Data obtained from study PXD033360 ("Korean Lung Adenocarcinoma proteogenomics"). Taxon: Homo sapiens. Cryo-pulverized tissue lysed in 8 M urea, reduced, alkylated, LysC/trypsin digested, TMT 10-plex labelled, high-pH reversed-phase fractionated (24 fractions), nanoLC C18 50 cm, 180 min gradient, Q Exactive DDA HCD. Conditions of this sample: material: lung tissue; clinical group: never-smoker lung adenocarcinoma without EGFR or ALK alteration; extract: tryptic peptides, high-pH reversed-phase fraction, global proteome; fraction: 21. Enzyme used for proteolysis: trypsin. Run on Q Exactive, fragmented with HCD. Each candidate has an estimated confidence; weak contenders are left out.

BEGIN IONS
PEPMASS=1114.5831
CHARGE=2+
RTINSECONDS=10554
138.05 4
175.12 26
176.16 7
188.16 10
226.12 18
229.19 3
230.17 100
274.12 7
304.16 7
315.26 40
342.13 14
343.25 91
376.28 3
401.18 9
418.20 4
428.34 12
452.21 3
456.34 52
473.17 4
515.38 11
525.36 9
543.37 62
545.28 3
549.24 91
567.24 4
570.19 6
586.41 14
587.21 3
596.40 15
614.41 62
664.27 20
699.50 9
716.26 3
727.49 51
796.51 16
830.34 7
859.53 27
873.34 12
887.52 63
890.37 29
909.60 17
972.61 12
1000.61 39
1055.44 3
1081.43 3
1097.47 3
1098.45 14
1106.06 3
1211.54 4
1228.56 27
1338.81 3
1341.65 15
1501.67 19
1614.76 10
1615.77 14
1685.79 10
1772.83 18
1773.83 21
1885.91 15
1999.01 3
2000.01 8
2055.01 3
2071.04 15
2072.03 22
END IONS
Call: (+229.16)-LLSALC(+57.02)ILPQPEDMNER
Match probability: 0.99
Modifications: a TMT 6/10/11-plex tag on the N-terminus and carbamidomethylation on C6; Formula: C93[13C]4H163N24[15N]O30S2; Backbone bonds with an ion: 13 of 16; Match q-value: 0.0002; Precursor neutral mass: 2227.152 Da; Order not shown by the fragments: L8-Q10, P11-E12
Labelled peaks: 175.12 = y1; 226.12 = PQ internal; 230.17 = whole tag; 274.12 = LC(+57.02) internal; 304.16 = y2; 315.26 = a1; 342.13 = PED internal; 343.25 = b1; 401.18 = y3-NH3; 418.20 = y3; 428.34 = a2; 452.21 = PQPE internal; 456.34 = b2; 473.17 = PEDM internal; 515.38 = a3; 525.36 = b3-H2O; 543.37 = b3; 549.24 = y4; 567.24 = PQPED internal; 586.41 = a4; 587.21 = PEDMN internal; 596.40 = b4-H2O; 614.41 = b4; 664.27 = y5; 699.50 = a5; 727.49 = b5; 859.53 = a6; 873.34 = y7-NH3; 887.52 = b6; 890.37 = y7; 972.61 = a7; 1000.61 = b7; 1097.47 = y9-H2O; 1098.45 = y9-NH3; 1106.06 = prec-NH3^2+; 1211.54 = y10-NH3; 1228.56 = y10; 1338.81 = b10; 1341.65 = y11; 1501.67 = y12; 1614.76 = y13; 1615.77 = y13 iso1; 1685.79 = y14; 1772.83 = y15; 1773.83 = y15 iso1; 1885.91 = y16